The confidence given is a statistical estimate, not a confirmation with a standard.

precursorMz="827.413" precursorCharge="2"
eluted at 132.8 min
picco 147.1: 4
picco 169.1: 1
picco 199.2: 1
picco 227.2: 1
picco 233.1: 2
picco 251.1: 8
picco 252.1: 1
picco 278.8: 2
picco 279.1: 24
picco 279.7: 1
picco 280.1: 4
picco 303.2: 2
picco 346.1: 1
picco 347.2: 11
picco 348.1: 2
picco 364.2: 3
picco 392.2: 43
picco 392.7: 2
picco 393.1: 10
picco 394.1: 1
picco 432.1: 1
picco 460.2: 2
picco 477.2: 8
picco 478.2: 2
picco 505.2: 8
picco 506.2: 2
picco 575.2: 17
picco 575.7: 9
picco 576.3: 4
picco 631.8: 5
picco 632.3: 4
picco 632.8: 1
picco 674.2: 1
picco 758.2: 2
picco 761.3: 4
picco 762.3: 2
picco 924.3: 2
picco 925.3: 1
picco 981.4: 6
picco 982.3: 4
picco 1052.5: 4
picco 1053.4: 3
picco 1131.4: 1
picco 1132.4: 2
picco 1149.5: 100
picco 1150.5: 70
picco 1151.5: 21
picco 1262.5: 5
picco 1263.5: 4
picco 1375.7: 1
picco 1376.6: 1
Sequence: N[Deamidated]YLLPAGYSLEEQR
Chance of being right: 98%
Modified residues: deamidation on N1
Molecular formula: C74H112N18O25
Calculated mass: 1652.8046 Da
Explained intensity: 77%
Bond coverage: 8 of 13
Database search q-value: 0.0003
Precursor neutral mass: 1652.811 Da
Residues the ladder does not order: N1-Y2, S9-E12, Q13-R14
Interpreted peaks: y10 (1149.5); y10+i (1150.5); b3 (392.2); b2 (279.1); y10²⁺ (575.2); a4 (477.2); b4 (505.2); a2 (251.1); y8 (981.4); y11 (1262.5); y11²⁺ (631.8); y8+i (982.3); y6 (761.3); y11+i (1263.5); y9 (1052.5); a3 (364.2); y9+i (1053.4); y2 (303.2); b4+i (506.2); y7 (924.3); y6+i (762.3); y7+i (925.3)

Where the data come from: Sampled organism(s): Mus musculus. Protease: trypsin. Run on Orbitrap Fusion Lumos, fragmented with HCD. Low-resolution MS/MS; allow 0.5 m/z on fragment masses.